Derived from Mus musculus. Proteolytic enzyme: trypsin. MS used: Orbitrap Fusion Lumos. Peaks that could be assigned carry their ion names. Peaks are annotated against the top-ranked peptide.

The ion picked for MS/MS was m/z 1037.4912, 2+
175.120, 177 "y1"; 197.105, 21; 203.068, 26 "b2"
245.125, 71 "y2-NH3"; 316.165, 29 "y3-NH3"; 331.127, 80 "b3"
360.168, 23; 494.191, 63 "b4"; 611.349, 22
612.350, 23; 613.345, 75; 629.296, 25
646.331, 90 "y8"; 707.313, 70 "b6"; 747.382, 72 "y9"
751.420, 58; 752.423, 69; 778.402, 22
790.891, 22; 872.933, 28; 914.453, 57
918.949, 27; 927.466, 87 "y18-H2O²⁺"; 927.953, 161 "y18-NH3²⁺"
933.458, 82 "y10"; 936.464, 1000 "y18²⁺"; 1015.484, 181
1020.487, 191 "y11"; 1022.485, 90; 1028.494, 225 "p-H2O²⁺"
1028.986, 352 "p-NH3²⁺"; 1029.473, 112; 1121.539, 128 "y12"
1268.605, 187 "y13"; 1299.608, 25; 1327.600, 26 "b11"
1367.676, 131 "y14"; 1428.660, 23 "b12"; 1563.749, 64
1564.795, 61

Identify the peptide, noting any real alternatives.
SDQYGRVFTSWTGGGAAASR
Est. probability: 0.99
Runners-up: none

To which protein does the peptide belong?
Protease 1 (P15636, Achromobacter lyticus), residues 429 to 448.

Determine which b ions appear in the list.
b2, b3, b4, b6, b11 and b12.